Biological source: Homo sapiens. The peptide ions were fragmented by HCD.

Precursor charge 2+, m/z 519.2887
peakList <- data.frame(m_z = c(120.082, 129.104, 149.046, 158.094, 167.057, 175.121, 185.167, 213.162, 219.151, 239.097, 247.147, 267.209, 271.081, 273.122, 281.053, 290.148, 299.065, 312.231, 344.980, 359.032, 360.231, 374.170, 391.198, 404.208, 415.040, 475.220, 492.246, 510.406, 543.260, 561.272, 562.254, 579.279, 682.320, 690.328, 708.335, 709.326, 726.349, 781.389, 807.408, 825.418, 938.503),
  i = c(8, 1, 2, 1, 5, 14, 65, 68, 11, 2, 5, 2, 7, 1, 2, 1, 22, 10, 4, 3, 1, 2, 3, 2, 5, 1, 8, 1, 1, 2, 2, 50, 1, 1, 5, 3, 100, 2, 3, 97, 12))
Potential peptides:
  VLVFSTTDR, firm
Modified residues: none
Theoretical neutral mass: 1036.5553 Da
Matched intensity: 88%
Backbone bonds with an ion: 8 of 8
Protein match: Ras-related protein Rab-23 (RAB23, Q9ULC3)
Taxon: Homo sapiens
Residues the ladder does not order: none
Marked peaks:
120.082  F immonium
158.094  y1-17
175.121  y1
185.167  a2
213.162  b2
219.151  int. VF-28
247.147  int. VF
273.122  y2-17
290.148  y2
312.231  b3
360.231  int. LVF
374.170  y3-17
391.198  y3
404.208  y7-18^2
475.220  y4-17
492.246  y4
561.272  y5-18
562.254  y5-17
579.279  y5
708.335  y6-18
709.326  y6-17
726.349  y6
807.408  y7-18
825.418  y7
938.503  y8